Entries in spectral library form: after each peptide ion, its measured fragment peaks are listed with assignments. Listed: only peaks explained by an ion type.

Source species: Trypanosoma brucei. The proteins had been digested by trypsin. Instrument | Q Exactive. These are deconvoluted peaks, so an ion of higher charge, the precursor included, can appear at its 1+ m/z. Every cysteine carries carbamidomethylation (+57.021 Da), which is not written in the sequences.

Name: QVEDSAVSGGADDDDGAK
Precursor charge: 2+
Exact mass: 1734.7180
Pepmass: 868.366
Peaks
1007.3895	100 "y_11+"
200.1395	49 "a_2+"
1106.4607	44 "y_12+"
920.3634	42 "y_10+"
1177.4825	17 "y_13+"
275.1709	16 "y_3+"
612.2624	15 "b_6-H2O+"
390.1971	15 "y_4+"
620.2474	14 "y_6+"
455.1811	13 "b_4-NH3+"
541.2261	10 "b_5-H2O+"
228.1344	9 "b_2+"
505.2276	9 "y_5+"
147.1130	9 "y_1+"
129.1027	8 "y_1-H2O+"
Estimated confidence: near certain, 99%

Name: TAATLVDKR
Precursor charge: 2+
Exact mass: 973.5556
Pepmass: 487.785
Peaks
802.4794	100 "y_7+"
303.2143	83 "y_2+"
173.0924	80 "b_2+"
145.0974	74 "a_2+"
731.4416	60 "y_6+"
630.3954	44 "y_5+"
175.1193	35 "y_1+"
517.3105	28 "y_4+"
244.1296	18 "b_3+"
873.5146	15 "y_8+"
418.2415	12 "y_3+"
784.4700	10 "y_7-H2O+"
327.1672	8 "b_4-H2O+"
345.1770	7 "b_4+"
226.1189	6 "b_3-H2O+"
112.0872	5 "R-NH3 immonium"
215.1383	5 "internal TL"
158.0923	4 "y_1-NH3+"
785.4599	4 "y_7-NH3+"
187.1443	4 "internal TL-CO"
855.5075	4 "y_8-H2O+"
440.2529	4 "b_5-H2O+"
155.0819	4 "b_2-H2O+"
713.4283	3 "y_6-H2O+"
Estimated confidence: near certain, 99%